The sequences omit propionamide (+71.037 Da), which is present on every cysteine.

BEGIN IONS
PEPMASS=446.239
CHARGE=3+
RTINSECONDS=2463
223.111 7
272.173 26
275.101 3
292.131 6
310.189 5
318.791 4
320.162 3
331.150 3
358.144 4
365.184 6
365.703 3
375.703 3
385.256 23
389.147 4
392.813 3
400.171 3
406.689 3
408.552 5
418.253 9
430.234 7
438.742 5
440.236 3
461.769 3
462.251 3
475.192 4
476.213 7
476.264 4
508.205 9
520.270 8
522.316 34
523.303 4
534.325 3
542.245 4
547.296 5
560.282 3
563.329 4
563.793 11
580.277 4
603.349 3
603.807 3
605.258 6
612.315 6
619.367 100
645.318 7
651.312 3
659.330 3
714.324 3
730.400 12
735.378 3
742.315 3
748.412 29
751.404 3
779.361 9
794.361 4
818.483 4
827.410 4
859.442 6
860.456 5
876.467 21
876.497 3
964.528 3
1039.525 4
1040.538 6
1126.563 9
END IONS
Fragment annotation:
y2 272.17
y3 385.26
y4 522.32
y5 619.37
y5^2 310.19
y6 748.41
y7 876.47
y7^2 438.74
y8 1039.53
y8^2 520.27
y9 1126.56
y9^2 563.79
y10^2 612.32
y6-18 730.40
y6-18^2 365.70
y7-17 859.44
y10-17^2 603.81
p-18^3 440.24
internal-YQ 292.13
internal-PSYQ 476.21
internal-SYQE 508.21
internal-PSYQE 605.26
Ranking:
1. LPSYQEPHLPR 99%
Mods: none
Explained intensity: 66%
Measured neutral mass: 1335.695 Da
Cleavage: one end was not made by the enzyme
Residues whose order the peaks leave open: P10-R11

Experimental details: This sample is of Homo sapiens origin. Experimental condition: material: cerebral cortex; clinical group: chronic traumatic encephalopathy; extract: sarkosyl-insoluble fraction. Proteins were subjected to digestion with trypsin. Note that the instrument was timsTOF Pro.